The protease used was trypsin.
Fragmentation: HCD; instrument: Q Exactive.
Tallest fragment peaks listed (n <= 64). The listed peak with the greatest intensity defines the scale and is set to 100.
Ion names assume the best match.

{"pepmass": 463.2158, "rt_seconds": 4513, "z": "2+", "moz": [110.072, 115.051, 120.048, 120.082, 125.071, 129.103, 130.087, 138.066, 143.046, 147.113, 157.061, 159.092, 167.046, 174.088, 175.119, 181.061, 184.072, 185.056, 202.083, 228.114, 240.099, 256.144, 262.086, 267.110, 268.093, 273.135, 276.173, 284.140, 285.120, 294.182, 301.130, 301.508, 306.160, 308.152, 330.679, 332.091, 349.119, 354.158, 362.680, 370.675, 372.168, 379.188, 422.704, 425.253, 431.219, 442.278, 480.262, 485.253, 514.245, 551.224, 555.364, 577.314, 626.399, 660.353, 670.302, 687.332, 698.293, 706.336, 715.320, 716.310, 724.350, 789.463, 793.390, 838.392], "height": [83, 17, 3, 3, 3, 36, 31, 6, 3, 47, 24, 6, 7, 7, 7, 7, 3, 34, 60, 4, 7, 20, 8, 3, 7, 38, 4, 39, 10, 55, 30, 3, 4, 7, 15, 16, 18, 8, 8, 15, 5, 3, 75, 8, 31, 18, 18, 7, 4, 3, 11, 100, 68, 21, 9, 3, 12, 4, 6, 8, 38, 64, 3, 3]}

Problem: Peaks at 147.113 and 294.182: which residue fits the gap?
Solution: Delta = 147.069; match: phenylalanine (F) (residue mass 147.068).

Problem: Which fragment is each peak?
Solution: 120.082 (imm. F) | 129.103 (y1-H2O) | 130.087 (y1-NH3) | 147.113 (y1) | 159.092 (imm. W) | 174.088 (a2) | 184.072 (b2-H2O) | 185.056 (b2-NH3) | 202.083 (b2) | 276.173 (y2-H2O) | 285.120 (b3-CH4SO) | 294.182 (y2) | 330.679 (y5-CH4SO²⁺) | 332.091 (b3-NH3) | 349.119 (b3) | 362.680 (y5²⁺) | 431.219 (precursor-CH4SO²⁺) | 480.262 (y3) | 577.314 (y4) | 660.353 (y5-CH4SO) | 715.320 (b6-CH4SO) | 724.350 (y5) | 838.392 (y6)

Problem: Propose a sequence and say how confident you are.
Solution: SNM[Oxidation]PWFK
Reliability: near certain
Other possibilities: nothing close

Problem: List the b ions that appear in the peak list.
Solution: b2 and b3.

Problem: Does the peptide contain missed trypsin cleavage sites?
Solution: None were missed.

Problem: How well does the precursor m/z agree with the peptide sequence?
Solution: The calculated m/z is 463.2155, so the error is +0.7 ppm.